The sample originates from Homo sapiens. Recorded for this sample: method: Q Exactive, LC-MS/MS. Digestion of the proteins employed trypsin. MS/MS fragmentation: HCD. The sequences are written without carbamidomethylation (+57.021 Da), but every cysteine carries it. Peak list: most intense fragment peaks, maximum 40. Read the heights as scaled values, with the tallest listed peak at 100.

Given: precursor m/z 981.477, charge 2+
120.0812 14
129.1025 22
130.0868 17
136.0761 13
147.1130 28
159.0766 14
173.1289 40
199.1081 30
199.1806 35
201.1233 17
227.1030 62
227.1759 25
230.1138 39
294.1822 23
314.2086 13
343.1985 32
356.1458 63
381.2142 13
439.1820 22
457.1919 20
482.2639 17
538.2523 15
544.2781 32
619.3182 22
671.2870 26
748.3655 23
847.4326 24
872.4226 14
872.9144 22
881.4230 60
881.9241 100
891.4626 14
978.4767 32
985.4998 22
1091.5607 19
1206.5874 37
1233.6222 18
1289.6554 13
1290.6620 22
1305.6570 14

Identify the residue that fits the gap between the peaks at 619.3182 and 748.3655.
The gap amounts to 129.0473; the matching residue is glutamate (E) at residue mass 129.0426.

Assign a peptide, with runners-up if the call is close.
SLPEETVDLMVEHTSFK - 0.90

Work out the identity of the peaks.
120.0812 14 immonium F
129.1025 22 y1-H2O
130.0868 17 y1-NH3
136.0761 13 unknown
147.1130 28 y1
159.0766 14 unknown
173.1289 40 a2
199.1081 30 int PE-CO
199.1806 35 unknown
201.1233 17 b2
227.1030 62 int PE
227.1759 25 unknown
230.1138 39 unknown
294.1822 23 y2
314.2086 13 unknown
343.1985 32 unknown
356.1458 63 int PEE
381.2142 13 y3
439.1820 22 unknown
457.1919 20 int PEET
482.2639 17 y4
538.2523 15 b5-H2O
544.2781 32 unknown
619.3182 22 y5
671.2870 26 int PEETVD
748.3655 23 y6
847.4326 24 y7
872.4226 14 y15-H2O 2+
872.9144 22 y15-NH3 2+
881.4230 60 y15 2+
881.9241 100 y15 2+ isotope
891.4626 14 unknown
978.4767 32 y8
985.4998 22 unknown
1091.5607 19 y9
1206.5874 37 y10
1233.6222 18 unknown
1289.6554 13 unknown
1290.6620 22 unknown
1305.6570 14 y11